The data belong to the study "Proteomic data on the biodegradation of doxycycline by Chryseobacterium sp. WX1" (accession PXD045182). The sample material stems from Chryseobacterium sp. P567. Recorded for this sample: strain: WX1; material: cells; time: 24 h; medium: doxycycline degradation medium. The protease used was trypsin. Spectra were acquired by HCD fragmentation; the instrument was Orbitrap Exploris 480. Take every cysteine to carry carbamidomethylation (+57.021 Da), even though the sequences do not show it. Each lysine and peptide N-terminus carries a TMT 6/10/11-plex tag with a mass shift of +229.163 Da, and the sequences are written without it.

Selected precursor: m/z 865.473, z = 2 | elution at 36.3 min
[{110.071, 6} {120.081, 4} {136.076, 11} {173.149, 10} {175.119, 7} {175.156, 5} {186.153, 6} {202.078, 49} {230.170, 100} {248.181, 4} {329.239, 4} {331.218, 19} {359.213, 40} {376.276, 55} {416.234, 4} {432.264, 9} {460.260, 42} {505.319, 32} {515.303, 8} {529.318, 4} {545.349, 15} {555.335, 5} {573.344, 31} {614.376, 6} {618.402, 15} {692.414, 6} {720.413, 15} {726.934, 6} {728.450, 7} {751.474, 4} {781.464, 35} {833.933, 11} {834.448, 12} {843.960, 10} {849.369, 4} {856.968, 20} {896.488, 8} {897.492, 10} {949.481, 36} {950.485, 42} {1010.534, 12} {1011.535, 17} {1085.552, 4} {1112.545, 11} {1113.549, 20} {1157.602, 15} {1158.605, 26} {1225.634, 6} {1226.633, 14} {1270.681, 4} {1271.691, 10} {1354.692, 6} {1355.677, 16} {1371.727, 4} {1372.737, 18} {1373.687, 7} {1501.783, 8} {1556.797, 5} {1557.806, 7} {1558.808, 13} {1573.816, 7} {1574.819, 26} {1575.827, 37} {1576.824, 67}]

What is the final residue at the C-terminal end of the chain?
Lysine (K).

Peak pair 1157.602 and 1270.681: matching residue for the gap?
The peaks are 113.079 apart, matching leucine or isoleucine (L/I) with residue mass 113.084.

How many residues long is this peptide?
10 residues in total.

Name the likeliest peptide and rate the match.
{"ETIFNDYIEK": "99%"}

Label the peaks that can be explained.
cleaved tag = 230.170, y1 = 376.276, b6 isotope = 950.485, b2 = 460.260, b1 = 359.213, b6 = 949.481, y4 = 781.464, y2 = 505.319, b3 = 573.344, precursor-NH3^2 = 856.968, a1 = 331.218, y7 = 1157.602, b4 = 720.413, y3 = 618.402, a3 = 545.349, y6 = 1010.534, b5 = 834.448, imm. Y = 136.076, b7 = 1112.545, a2 = 432.264, y5 = 896.488, b8 = 1225.634, a4 = 692.414, b3-H2O = 555.335, y9 = 1371.727, y8 = 1270.681, imm. F = 120.081

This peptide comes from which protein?
Phosphoribosylformylglycinamidine synthase (EG352_06230, A0AAD0YUH5, Chryseobacterium indologenes), residues 241 to 250; it is shared, with other genes numbering 5.